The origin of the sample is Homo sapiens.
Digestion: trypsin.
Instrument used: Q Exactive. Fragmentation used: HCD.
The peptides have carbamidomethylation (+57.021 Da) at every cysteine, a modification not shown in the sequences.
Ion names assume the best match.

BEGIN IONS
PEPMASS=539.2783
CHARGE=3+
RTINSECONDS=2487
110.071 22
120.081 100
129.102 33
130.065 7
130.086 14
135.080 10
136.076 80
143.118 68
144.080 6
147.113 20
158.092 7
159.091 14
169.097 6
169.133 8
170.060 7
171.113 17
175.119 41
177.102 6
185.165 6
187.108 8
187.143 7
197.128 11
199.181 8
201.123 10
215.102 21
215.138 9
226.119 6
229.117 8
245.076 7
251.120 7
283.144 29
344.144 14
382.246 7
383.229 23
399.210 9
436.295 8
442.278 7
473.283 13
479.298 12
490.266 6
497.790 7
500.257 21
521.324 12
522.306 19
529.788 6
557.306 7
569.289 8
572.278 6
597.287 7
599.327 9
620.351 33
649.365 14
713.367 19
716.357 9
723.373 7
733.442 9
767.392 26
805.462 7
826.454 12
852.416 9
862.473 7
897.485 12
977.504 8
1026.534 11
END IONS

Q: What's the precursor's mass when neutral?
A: Mass (neutral) 1614.813 Da, computed as (m/z − 1.00728) × 3.

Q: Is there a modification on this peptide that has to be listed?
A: No, none.

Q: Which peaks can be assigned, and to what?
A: 175.119 y1, 399.210 y3, 500.257 y4, 599.327 y5, 713.367 y6, 826.454 y7, 897.485 y8, 1026.534 y9, 171.113 b2, 158.092 y1-NH3, 569.289 y10-NH3++, 572.278 b6-H2O, 143.118 a2, 110.071 imm. H, 120.081 imm. F

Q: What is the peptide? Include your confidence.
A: GLSGFQEALNVTSHR [0.99]

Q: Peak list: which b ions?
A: b2.

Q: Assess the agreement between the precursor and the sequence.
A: The m/z calculates to 539.2777, so the error is +1.0 ppm.

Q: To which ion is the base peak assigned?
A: That peak, m/z 120.081, is imm. F: the immonium ion of phenylalanine.